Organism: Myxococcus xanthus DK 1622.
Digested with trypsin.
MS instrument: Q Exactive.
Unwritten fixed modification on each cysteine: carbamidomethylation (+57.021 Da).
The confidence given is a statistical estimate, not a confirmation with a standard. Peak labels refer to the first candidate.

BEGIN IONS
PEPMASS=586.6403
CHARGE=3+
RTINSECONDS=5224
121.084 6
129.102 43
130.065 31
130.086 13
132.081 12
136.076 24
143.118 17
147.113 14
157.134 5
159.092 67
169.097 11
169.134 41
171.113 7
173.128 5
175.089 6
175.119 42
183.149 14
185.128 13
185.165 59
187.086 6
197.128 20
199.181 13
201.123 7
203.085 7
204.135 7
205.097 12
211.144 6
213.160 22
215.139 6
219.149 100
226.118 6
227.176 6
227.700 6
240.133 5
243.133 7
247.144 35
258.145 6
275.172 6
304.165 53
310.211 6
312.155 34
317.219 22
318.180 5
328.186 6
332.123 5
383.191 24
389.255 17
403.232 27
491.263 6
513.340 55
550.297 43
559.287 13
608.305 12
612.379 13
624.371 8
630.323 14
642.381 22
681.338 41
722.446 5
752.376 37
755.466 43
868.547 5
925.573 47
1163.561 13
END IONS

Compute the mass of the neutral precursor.
A neutral mass of 1756.899 Da follows from (m/z − 1.00728) × 3.

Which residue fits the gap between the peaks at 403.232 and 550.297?
Gap of 147.065 observed, consistent with residue mass 147.068 for phenylalanine (F).

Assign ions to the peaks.
147.113,y1 +K
275.172,y2 +Q
403.232,y4 +GA
550.297,y5 +F
681.338,y6 +M
752.376,y7 +A
1163.561,y11
213.160,b2 +VI
310.211,b3 +P
129.102,y1-H2O
130.086,y1-NH3
258.145,y2-NH3
185.165,a2
226.118,internal PAG
240.133,internal APA
312.155,internal PVD
383.191,internal PVDA
159.092,immonium W

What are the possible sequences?
VIPVDAPAGWAMFGAQK (firm)

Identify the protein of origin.
von Willebrand factor type A domain protein (MXAN_0776, Q1DE81), residues 590 to 606.